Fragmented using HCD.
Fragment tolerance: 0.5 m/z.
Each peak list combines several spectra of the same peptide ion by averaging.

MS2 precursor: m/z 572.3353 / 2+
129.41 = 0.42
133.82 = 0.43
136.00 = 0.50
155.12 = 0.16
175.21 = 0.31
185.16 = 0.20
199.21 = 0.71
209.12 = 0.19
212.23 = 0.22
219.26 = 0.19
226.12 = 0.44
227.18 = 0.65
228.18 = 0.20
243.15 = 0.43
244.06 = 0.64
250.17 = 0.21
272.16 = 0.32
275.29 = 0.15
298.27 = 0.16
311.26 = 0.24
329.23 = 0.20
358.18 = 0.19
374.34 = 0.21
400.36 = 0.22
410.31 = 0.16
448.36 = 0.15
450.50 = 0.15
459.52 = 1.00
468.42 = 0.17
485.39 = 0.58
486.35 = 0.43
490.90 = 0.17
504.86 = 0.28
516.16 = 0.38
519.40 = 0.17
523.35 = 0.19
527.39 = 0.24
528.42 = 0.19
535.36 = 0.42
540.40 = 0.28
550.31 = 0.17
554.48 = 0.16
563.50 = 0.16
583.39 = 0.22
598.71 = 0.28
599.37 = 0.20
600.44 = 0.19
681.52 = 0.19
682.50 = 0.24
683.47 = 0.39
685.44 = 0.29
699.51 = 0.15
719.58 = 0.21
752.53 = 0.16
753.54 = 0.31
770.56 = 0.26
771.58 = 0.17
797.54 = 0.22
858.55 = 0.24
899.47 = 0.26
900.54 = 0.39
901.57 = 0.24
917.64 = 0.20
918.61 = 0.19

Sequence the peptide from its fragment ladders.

The neutral mass of the precursor (m/z 572.3353, 2+) is 1142.656 Da.

Starting from water plus a proton (19.018), the y series reads from the C-terminus:
y1 175.21: +156.19 = R
y2 272.16: +96.95 = P
y4 485.39: +213.23 = a gap that may be G + R, or N + V (this step gives no order)
y6 699.51: +214.12 = a gap that may be D + V, or L/I + T (this step gives no order)
y7 770.56: +71.05 = A
y8 917.64: +147.08 = F
Interval from the last y ion to the full peptide (MH+): 226.02 = a gap that may be E + P, or L/I + L/I (this step gives no order)

b ions, from the N-terminus, starting at a proton (1.007):
b2 227.18: +226.17 = a gap that may be E + P, or L/I + L/I (this step gives no order)
b3 374.34: +147.16 = F

These steps get as far as <gap 226.17>FA<gap 214.12><gap 213.23>PR, leaving the gaps open.

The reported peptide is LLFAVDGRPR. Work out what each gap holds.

Gap 226.17 -> LL (226.168)
Gap 214.12 -> VD (214.095)
Gap 213.23 -> GR (213.123)
Calculated mass 1142.656 Da; observed 1142.656 Da.

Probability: 99%
Ion assignments:
mz,ion
459.52,y8^2+
199.21,a2
227.18,b2
485.39,y4
516.16,y9^2+
272.16,y2
175.21,y1
770.56,y7
583.39,y5-NH3
374.34,b3
917.64,y8
209.12,b2-H2O
468.42,y4-NH3
410.31,y3-H2O
563.50,p-H2O^2+
752.53,y7-H2O
699.51,y6